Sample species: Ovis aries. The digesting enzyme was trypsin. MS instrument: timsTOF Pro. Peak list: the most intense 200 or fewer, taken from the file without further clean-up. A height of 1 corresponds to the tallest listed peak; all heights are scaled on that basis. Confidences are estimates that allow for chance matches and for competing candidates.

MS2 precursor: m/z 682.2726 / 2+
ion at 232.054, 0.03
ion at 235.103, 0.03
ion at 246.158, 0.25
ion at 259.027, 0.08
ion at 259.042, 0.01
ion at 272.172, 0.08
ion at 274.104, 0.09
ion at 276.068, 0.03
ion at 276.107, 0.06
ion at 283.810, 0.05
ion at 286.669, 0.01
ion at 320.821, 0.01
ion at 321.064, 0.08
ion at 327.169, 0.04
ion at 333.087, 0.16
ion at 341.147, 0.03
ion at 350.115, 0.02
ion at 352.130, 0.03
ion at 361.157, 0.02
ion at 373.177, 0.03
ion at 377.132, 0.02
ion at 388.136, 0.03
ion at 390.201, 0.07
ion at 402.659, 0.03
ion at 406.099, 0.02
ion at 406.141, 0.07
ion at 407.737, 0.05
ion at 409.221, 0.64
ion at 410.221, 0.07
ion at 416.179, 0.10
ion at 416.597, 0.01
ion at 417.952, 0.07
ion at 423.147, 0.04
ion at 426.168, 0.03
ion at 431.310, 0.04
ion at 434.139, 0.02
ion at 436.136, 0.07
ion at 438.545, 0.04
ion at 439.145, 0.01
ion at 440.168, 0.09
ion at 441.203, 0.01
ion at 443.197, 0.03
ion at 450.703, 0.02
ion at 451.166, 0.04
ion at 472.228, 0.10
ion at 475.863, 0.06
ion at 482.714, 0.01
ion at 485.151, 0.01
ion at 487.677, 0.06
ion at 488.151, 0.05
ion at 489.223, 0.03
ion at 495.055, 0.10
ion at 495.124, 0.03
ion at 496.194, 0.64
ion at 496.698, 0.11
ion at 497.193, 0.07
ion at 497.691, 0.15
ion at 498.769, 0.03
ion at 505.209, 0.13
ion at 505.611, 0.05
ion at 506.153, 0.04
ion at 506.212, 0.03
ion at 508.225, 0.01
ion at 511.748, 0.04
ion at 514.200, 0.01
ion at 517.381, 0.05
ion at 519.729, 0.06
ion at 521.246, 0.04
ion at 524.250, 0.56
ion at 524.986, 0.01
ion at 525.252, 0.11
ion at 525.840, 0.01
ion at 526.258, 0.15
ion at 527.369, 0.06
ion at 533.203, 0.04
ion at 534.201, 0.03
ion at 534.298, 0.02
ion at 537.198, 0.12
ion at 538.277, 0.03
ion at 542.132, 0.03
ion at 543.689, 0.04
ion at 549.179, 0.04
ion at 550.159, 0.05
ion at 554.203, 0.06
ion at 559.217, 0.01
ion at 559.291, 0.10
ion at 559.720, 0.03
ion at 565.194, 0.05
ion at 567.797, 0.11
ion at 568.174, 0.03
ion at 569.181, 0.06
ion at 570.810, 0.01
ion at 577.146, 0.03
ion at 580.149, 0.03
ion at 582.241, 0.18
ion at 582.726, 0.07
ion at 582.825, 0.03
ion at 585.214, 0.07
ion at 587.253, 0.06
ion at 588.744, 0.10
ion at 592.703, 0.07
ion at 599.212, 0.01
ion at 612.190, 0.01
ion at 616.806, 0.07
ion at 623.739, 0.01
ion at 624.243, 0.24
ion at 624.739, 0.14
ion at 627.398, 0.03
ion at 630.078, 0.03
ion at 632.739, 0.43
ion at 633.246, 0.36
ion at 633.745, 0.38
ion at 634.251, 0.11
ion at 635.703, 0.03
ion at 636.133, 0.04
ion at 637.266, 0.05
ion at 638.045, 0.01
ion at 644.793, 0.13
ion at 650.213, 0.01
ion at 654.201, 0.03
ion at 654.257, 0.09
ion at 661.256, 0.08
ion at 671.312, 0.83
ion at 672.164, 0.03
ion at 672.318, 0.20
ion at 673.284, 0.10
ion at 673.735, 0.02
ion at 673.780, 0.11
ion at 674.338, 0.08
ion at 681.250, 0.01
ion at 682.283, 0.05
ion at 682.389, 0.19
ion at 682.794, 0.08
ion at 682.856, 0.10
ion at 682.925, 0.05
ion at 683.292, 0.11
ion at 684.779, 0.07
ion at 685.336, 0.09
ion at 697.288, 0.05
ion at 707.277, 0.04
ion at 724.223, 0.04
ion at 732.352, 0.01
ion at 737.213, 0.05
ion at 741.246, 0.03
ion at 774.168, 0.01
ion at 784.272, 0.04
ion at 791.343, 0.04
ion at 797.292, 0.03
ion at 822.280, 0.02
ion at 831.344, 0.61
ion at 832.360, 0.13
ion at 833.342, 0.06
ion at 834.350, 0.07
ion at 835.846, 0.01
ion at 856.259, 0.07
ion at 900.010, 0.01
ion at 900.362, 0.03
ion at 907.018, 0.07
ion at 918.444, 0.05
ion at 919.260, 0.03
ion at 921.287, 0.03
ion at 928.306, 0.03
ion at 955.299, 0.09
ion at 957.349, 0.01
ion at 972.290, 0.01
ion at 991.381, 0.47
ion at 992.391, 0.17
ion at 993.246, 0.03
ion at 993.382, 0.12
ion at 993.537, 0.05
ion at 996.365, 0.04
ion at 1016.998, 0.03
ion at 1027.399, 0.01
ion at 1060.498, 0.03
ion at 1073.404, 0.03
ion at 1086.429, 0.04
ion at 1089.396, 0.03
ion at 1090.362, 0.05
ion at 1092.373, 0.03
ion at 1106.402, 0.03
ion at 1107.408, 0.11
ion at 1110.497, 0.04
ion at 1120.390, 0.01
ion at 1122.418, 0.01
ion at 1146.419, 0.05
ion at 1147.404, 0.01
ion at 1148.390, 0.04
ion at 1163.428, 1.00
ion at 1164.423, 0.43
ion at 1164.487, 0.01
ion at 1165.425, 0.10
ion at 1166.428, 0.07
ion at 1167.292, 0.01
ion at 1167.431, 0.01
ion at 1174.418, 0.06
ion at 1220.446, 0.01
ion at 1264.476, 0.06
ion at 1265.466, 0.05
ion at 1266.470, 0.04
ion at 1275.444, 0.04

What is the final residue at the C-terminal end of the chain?
Arginine, i.e. R.

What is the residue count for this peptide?
The peptide is 11 residues long.

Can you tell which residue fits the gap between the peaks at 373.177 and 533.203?
The peaks are 160.026 apart, matching cysteine (C) with carbamidomethylation with residue mass 160.031.

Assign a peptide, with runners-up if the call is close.
VTGDC(cam)C(cam)FDYAR
Conf.: firm, 99%

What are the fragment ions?
  1163.428 y9
  671.312 y5
  409.221 y3
  496.194 y7++
  831.344 y6
  524.250 y4
  991.381 y7
  1164.423 y9 isotope
  632.739 y10++
  633.745 y10++ 2nd isotope
  633.246 y10++ isotope
  246.158 y2
  672.318 y5 isotope
  992.391 y7 isotope
  333.087 int. GDC(cam)
  505.209 a5
  496.698 y7++ isotope
  525.252 y4 isotope
  634.251 y10++ 3rd isotope
  416.179 y6++
  1165.425 y9 2nd isotope
  274.104 int. TGD
  1166.428 y9 3rd isotope
  410.221 y3 isotope
  1264.476 y10
  487.677 y7-NH3++
  1146.419 y9-NH3
  533.203 b5
  1089.396 y8-NH3
  373.177 b4
  506.212 a5 isotope
  426.168 int. FDY
  276.068 int. DC(cam)
  1106.402 y8
  434.139 int. TGDC(cam)
  822.280 b7-H2O
  623.739 y10-H2O++

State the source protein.
Somatomedin B and thrombospondin type 1 domain containing (SBSPON, A0AC11BK15), residues 166 to 176 (shared; other genes: 1).